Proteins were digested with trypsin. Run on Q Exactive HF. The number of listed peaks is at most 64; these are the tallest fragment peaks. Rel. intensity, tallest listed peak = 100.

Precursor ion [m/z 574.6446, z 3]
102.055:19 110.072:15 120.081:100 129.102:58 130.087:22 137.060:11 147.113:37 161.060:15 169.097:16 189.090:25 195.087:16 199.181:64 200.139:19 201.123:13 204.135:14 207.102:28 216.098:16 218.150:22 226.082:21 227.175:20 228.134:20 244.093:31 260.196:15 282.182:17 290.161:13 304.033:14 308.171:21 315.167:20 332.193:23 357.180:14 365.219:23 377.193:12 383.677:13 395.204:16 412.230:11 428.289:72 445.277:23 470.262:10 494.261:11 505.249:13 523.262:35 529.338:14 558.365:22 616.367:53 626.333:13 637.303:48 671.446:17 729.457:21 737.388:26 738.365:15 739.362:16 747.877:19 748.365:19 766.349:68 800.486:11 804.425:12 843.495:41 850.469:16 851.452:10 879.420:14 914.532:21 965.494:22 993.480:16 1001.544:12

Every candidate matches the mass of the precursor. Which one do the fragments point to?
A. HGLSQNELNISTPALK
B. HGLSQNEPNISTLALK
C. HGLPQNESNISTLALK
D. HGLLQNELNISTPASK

HGLSQNELNISTPALK, listed as A. b and y ions matched: 15 for A, 9 for B, 4 for C and 3 for D.

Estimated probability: 0.99
Peak labels:
- y(1), 147.113
- y(2), 260.196
- y(4), 428.289
- y(5), 529.338
- y(6), 616.367
- y(7), 729.457
- y(8), 843.495
- b(2), 195.087
- b(3), 308.171
- b(4), 395.204
- b(5), 523.262
- b(6), 637.303
- b(7), 766.349
- b(7) 2+, 383.677
- b(9), 993.480
- y(1)-H2O, 129.102
- y(1)-NH3, 130.087
- b(3)-H2O, 290.161
- b(4)-H2O, 377.193
- b(5)-H2O, 505.249
- int. PAL, 282.182
- int. NIS, 315.167
- int. NEL, 357.180
- int. ELNI, 470.262
- imm E, 102.055
- imm H, 110.072
Further peaks fit a co-eluting peptide: FSNELLIQGK, charge 2, m/z 574.82; its peaks: y(2) 204.135, y(3) 332.193, y(4) 445.277, y(5) 558.365, y(6) 671.446, y(7) 800.486, y(8) 914.532